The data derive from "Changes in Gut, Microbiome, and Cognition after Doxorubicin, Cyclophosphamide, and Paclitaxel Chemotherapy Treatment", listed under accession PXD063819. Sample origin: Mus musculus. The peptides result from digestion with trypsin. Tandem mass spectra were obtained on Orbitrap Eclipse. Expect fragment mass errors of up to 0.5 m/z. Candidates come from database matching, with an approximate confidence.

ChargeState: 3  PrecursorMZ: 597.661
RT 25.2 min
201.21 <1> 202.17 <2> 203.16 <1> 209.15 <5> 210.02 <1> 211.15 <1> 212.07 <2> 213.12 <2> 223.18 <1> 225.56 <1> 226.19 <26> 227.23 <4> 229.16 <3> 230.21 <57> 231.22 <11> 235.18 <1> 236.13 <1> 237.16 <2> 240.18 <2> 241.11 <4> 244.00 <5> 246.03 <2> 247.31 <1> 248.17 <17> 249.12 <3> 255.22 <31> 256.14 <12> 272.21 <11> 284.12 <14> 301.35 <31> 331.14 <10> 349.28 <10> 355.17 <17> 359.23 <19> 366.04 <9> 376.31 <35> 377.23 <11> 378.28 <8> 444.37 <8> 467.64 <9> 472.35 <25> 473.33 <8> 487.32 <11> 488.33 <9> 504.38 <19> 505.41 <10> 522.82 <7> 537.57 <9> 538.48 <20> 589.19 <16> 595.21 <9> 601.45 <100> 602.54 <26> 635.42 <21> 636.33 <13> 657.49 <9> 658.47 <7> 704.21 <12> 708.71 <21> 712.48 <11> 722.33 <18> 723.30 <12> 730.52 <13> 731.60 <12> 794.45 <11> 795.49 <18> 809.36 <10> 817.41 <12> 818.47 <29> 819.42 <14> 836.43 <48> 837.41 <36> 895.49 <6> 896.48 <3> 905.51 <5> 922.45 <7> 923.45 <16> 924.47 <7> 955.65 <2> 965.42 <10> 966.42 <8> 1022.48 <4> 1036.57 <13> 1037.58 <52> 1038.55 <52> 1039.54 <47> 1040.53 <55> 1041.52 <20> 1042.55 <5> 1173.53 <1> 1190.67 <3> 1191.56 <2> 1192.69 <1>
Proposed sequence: [TMT6plex]-ELYSNPQEPQK[TMT6plex] - 99%
Elemental formula: C74[13C]8H129N17[15N]2O25
Cleavages seen: 9 of 10
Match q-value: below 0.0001
Protein's organism: Mus musculus
Measured neutral mass: 1789.961 Da
Order taken from the database: P6-Q7
Peaks accounted for:
301.35 → y3++
359.23 → b1+
376.31 → y1+
377.23 → y1+ 13C
444.37 → a2+
472.35 → b2+
473.33 → b2+ 13C
487.32 → y2-NH3+
504.38 → y2+
601.45 → y3+
602.54 → y3+ 13C
635.42 → b3+
712.48 → y4-H2O+
722.33 → b4+
730.52 → y4+
818.47 → b5-H2O+
819.42 → b5-H2O+ 13C
836.43 → b5+
955.65 → y6+
1190.67 → b8+
1191.56 → b8+ 13C